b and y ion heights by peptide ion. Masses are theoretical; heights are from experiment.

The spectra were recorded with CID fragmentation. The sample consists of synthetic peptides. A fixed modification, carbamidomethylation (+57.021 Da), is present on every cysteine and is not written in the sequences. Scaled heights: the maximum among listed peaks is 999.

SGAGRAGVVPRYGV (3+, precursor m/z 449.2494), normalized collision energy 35
<pre>
145.061[25] (b2)
175.108[9] (y2)
215.114[22] (b5++)
216.098[18] (b3)
273.119[6] (b4)
279.143[7] (b7++)
296.166[277] (y5++)
328.677[101] (b8++)
338.171[12] (y3)
345.700[125] (y6++)
378.212[545] (b9++)
395.235[8] (y7++)
426.738[104] (b10++)
429.220[48] (b5)
459.264[3] (y9++)
494.272[12] (y4)
500.258[15] (b6)
504.789[14] (b11++)
557.279[27] (b7)
565.825[241] (y11++)
586.320[13] (b12++)
591.325[999] (y5)
601.344[294] (y12++)
614.831[92] (b13++)
629.854[94] (y13++)
656.347[286] (b8)
690.393[64] (y6)
755.416[93] (b9)
789.462[1] (y7)
846.483[1] (y8)
917.520[1] (y9)
</pre>

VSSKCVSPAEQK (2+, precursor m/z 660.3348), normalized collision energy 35
<pre>
275.171[141] (y2)
330.172[11] (y6++)
331.171[3] (b6++)
402.235[90] (b4)
404.214[79] (y3)
423.213[9] (b8++)
459.721[14] (y8++)
475.251[112] (y4)
523.769[247] (y9++)
562.265[259] (b5)
567.285[593] (y10++)
572.304[700] (y5)
587.282[50] (b11++)
610.801[431] (y11++)
748.366[301] (b7)
758.404[429] (y7)
845.419[13] (b8)
916.456[99] (b9)
918.435[999] (y8)
1045.498[340] (b10)
1046.530[202] (y9)
1133.562[66] (y10)
1173.557[157] (b11)
1220.594[13] (y11)
</pre>

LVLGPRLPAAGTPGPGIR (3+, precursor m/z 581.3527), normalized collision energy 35
<pre>
173.116[12] (y3++)
175.119[6] (y1)
213.160[164] (b2)
221.642[16] (y4++)
250.153[2] (y5++)
288.203[21] (y2)
298.679[480] (y6++)
318.713[4] (b6++)
326.244[41] (b3)
345.224[13] (y3)
349.203[48] (y7++)
375.255[10] (b7++)
377.714[12] (y8++)
383.265[50] (b4)
413.233[17] (y9++)
442.277[99] (y4)
459.300[34] (b9++)
480.318[30] (b5)
494.819[70] (b10++)
497.277[55] (y11++)
499.299[222] (y5)
523.329[100] (b11++)
573.853[692] (b12++)
596.352[999] (y6)
622.380[17] (b13++)
636.419[9] (b6)
650.890[101] (b14++)
680.396[330] (y14++)
697.399[37] (y7)
708.907[133] (y15++)
727.928[19] (b16++)
749.503[53] (b7)
754.421[86] (y8)
765.449[679] (y16++)
784.470[45] (b17++)
814.983[266] (y17++)
825.458[11] (y9)
846.556[3] (b8)
896.495[5] (y10)
917.593[37] (b9)
988.630[52] (b10)
993.548[5] (y11)
1045.652[26] (b11)
1146.699[147] (b12)
</pre>

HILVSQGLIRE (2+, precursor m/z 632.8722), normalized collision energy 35
<pre>
251.150[299] (b2)
304.162[54] (y2)
358.208[1] (y6++)
364.234[78] (b3)
368.211[1] (b7++)
401.725[1] (y7++)
417.246[31] (y3)
424.753[2] (b8++)
451.259[4] (y8++)
463.303[106] (b4)
481.295[1] (b9++)
507.801[2] (y9++)
530.330[16] (y4)
550.335[31] (b5)
559.346[249] (b10++)
587.351[90] (y5)
678.393[31] (b6)
715.410[53] (y6)
735.415[12] (b7)
802.442[320] (y7)
848.499[33] (b8)
901.510[293] (y8)
961.583[45] (b9)
1014.594[999] (y9)
1117.684[1] (b10)
1127.678[94] (y10)
</pre>

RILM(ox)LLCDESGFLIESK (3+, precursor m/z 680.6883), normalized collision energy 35
<pre>
234.145[76] (y2)
265.660[17] (b4++)
270.192[3] (b2)
322.202[31] (b5++)
363.187[260] (y3)
368.716[16] (y6++)
378.744[109] (b6++)
383.277[69] (b3)
397.226[8] (y7++)
458.759[134] (b7++)
476.271[274] (y4)
505.264[37] (y9++)
516.272[29] (b8++)
530.312[94] (b4)
562.777[54] (y10++)
580.794[309] (b9++)
589.356[196] (y5)
624.310[394] (b10++)
643.396[352] (b5)
652.820[203] (b11++)
726.355[313] (b12++)
736.424[169] (y6)
755.877[42] (y13++)
756.480[267] (b6)
782.897[676] (b13++)
793.445[366] (y7)
839.439[999] (b14++)
880.477[315] (y8)
903.960[659] (b15++)
916.511[79] (b7)
942.478[38] (y16++)
947.476[72] (b16++)
1009.520[39] (y9)
1031.538[33] (b8)
1124.547[95] (y10)
1160.580[28] (b9)
1247.612[5] (b10)
1284.578[102] (y11)
1304.634[3] (b11)
1397.662[4] (y12)
1451.702[7] (b12)
</pre>

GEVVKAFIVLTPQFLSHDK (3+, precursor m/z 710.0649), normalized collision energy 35
<pre>
257.155[1] (b5++)
262.140[25] (y2)
286.140[60] (b3)
300.161[4] (y5++)
366.208[1] (b7++)
385.208[43] (b4)
399.199[29] (y3)
437.725[9] (y7++)
472.284[68] (b9++)
486.231[750] (y4)
486.251[750] (y8++)
513.303[17] (b5)
528.826[57] (b10++)
536.775[147] (y9++)
579.350[187] (b11++)
584.340[98] (b6)
593.317[75] (y10++)
599.315[73] (y5)
642.851[68] (y11++)
691.906[37] (b13++)
699.393[80] (y12++)
731.409[41] (b7)
746.383[123] (y6)
765.440[15] (b14++)
772.927[24] (y13++)
808.446[92] (y14++)
821.982[9] (b15++)
844.493[215] (b8)
865.498[5] (b16++)
872.493[144] (y15++)
874.442[67] (y7)
922.027[91] (y16++)
934.027[33] (b17++)
943.561[388] (b9)
971.495[999] (y8)
971.562[999] (y17++)
991.541[63] (b18++)
1056.645[158] (b10)
1072.542[216] (y9)
1157.693[195] (b11)
1185.626[71] (y10)
1254.746[1] (b12)
1284.695[11] (y11)
1382.804[1] (b13)
1529.873[1] (b14)
1642.957[1] (b15)
1729.989[1] (b16)
</pre>

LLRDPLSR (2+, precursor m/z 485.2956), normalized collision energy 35
<pre>
175.119[33] (y1)
227.175[15] (b2)
262.151[10] (y2)
294.161[1] (y5++)
298.182[4] (b5++)
354.724[3] (b6++)
372.212[13] (y6++)
375.235[4] (y3)
383.277[29] (b3)
398.240[2] (b7++)
428.754[12] (y7++)
472.288[999] (y4)
498.303[882] (b4)
587.315[29] (y5)
595.356[2] (b5)
708.440[41] (b6)
743.416[1] (y6)
795.472[42] (b7)
856.500[1] (y7)
</pre>

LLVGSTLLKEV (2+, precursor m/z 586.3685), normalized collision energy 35
<pre>
227.175[410] (b2)
247.129[156] (y2)
301.200[1] (y5++)
326.244[130] (b3)
375.224[441] (y3)
383.265[47] (b4)
395.239[10] (y7++)
463.308[86] (b9++)
470.297[69] (b5)
473.284[285] (y9++)
488.308[219] (y4)
527.829[999] (b10++)
529.826[37] (y10++)
571.345[83] (b6)
601.392[81] (y5)
684.429[149] (b7)
702.440[108] (y6)
789.472[108] (y7)
797.513[372] (b8)
846.493[491] (y8)
925.608[444] (b9)
945.562[721] (y9)
1054.651[356] (b10)
1058.646[21] (y10)
</pre>

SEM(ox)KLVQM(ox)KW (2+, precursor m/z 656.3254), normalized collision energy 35
<pre>
205.097[112] (y1)
217.082[69] (b2)
303.152[5] (b5++)
333.192[195] (y2)
354.181[11] (y5++)
364.117[100] (b3)
474.770[51] (y7++)
480.228[277] (y3)
490.233[120] (b8++)
492.212[214] (b4)
548.288[999] (y8++)
554.280[554] (b9++)
605.296[399] (b5)
608.286[363] (y4)
612.809[140] (y9++)
704.365[791] (b6)
707.354[366] (y5)
820.439[316] (y6)
832.423[372] (b7)
948.534[162] (y7)
979.459[395] (b8)
1095.569[32] (y8)
1107.554[185] (b9)
</pre>

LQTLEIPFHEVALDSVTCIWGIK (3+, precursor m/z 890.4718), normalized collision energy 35
<pre>
260.197[16] (y2)
317.218[206] (y3)
343.198[17] (b3)
439.234[56] (y7++)
488.768[49] (y8++)
503.298[225] (y4)
540.298[76] (b9++)
585.324[47] (b5)
589.797[33] (y10++)
616.382[91] (y5)
646.339[214] (y11++)
689.872[107] (b12++)
698.408[113] (b6)
731.392[17] (y13++)
746.414[212] (b13++)
776.412[404] (y6)
795.461[364] (b7)
795.913[86] (y14++)
803.927[313] (b14++)
847.443[253] (b15++)
864.443[249] (y15++)
877.460[999] (y7)
947.501[196] (b17++)
976.528[276] (y8)
986.503[372] (y17++)
1027.517[103] (b18++)
1043.046[158] (y18++)
1063.560[220] (y9)
1079.588[38] (b9)
1084.059[301] (b19++)
1107.567[215] (y19++)
1164.109[166] (y20++)
1178.587[376] (y10)
1205.609[197] (b21++)
1208.631[15] (b10)
1214.633[283] (y21++)
1291.672[295] (y11)
1307.699[50] (b11)
1362.709[110] (y12)
1378.737[31] (b12)
1491.821[13] (b13)
1590.820[8] (y14)
1606.848[15] (b14)
1874.947[11] (y16)
</pre>

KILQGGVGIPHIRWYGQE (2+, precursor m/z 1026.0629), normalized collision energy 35
<pre>
333.140[5] (y3)
355.270[9] (b3)
482.303[2] (b10++)
483.329[10] (b4)
496.204[15] (y4)
540.350[10] (b5)
593.294[7] (y9++)
597.372[25] (b6)
607.374[27] (b12++)
678.346[18] (y11++)
682.283[23] (y5)
685.425[15] (b13++)
696.440[52] (b7)
727.881[6] (y12++)
753.462[36] (b8)
756.391[13] (y13++)
778.465[45] (b14++)
784.902[12] (y14++)
838.384[268] (y6)
848.931[70] (y15++)
859.996[215] (b15++)
866.546[326] (b9)
888.507[93] (b16++)
905.473[130] (y16++)
951.468[83] (y7)
952.536[356] (b17++)
962.015[98] (y17++)
963.599[19] (b10)
1088.527[28] (y8)
1100.657[45] (b11)
1185.580[999] (y9)
1213.742[121] (b12)
1298.664[46] (y10)
1355.686[203] (y11)
1369.843[37] (b13)
1454.754[37] (y12)
1511.775[44] (y13)
1555.922[16] (b14)
1568.797[102] (y14)
1696.855[25] (y15)
1718.985[4] (b15)
1776.007[8] (b16)
1809.939[8] (y16)
1923.024[2] (y17)
</pre>

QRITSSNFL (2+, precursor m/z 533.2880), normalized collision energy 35
<pre>
279.170[112] (y2)
285.167[34] (b2)
393.213[25] (y3)
394.206[76] (b7++)
398.251[36] (b3)
467.741[999] (b8++)
469.259[1] (y8++)
480.245[27] (y4)
499.299[97] (b4)
567.277[60] (y5)
586.331[42] (b5)
668.325[29] (y6)
673.363[53] (b6)
781.409[35] (y7)
787.406[240] (b7)
934.474[73] (b8)
</pre>

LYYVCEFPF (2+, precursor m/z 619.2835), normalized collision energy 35
<pre>
263.139[515] (y2)
277.155[42] (b2)
410.207[351] (y3)
440.218[68] (b3)
539.250[349] (y4)
539.286[349] (b4)
699.281[509] (y5)
699.317[509] (b5)
798.349[69] (y6)
828.360[483] (b6)
961.412[61] (y7)
975.428[999] (b7)
1072.481[19] (b8)
1124.476[6] (y8)
</pre>

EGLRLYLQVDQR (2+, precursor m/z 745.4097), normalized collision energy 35
<pre>
300.155[3] (b3)
303.178[600] (y2)
418.204[12] (y3)
423.248[3] (b7++)
456.257[19] (b4)
461.243[2] (y7++)
487.277[3] (b8++)
517.273[19] (y4)
569.341[8] (b5)
594.325[5] (b10++)
595.836[4] (y9++)
645.331[31] (y5)
652.378[7] (y10++)
658.354[6] (b11++)
680.888[410] (y11++)
732.404[18] (b6)
758.416[24] (y6)
845.488[21] (b7)
921.479[43] (y7)
973.547[34] (b8)
1034.563[50] (y8)
1072.615[30] (b9)
1187.642[999] (b10)
1190.664[6] (y9)
1315.700[28] (b11)
1360.770[1] (y11)
</pre>